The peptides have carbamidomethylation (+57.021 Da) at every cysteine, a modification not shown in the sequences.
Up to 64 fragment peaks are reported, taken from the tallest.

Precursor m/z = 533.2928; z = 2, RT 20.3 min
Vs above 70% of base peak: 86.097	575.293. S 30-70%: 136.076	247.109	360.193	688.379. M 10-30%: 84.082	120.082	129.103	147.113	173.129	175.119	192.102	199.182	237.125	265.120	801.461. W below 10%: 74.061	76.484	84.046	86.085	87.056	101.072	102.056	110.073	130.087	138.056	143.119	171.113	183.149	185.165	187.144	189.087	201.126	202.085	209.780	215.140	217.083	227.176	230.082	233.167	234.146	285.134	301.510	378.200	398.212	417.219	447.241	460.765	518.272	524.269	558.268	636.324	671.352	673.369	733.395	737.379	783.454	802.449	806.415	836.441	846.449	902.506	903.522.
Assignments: 175.119 is y1, 417.219 is y3, 688.379 is y6, 801.461 is y7, 265.120 is b2, 378.200 is b3, 671.352 is y6-NH3, 783.454 is y7-H2O, 247.109 is b2-H2O, 360.193 is b3-H2O, 74.061 is a1, 237.125 is a2, 84.046 is Imm-Q-NH3, 86.097 is Imm-L/I, 87.056 is Imm-N, 101.072 is Imm-Q, 136.076 is Imm-Y
Candidate sequences:
- TYISLANQR (confidence 70%)
- TYILSANQR (confidence 20%)
Two adjacent residues could be the other way round.
Precursor neutral mass: 1064.571 Da

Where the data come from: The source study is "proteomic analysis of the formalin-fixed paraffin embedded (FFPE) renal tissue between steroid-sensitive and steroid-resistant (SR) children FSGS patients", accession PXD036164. Organism: Homo sapiens. Sample conditions: material: kidney biopsy, formalin-fixed paraffin-embedded; clinical group: focal segmental glomerulosclerosis (children). The enzyme used for digestion was trypsin. Data were collected with HCD fragmentation on Q Exactive HF.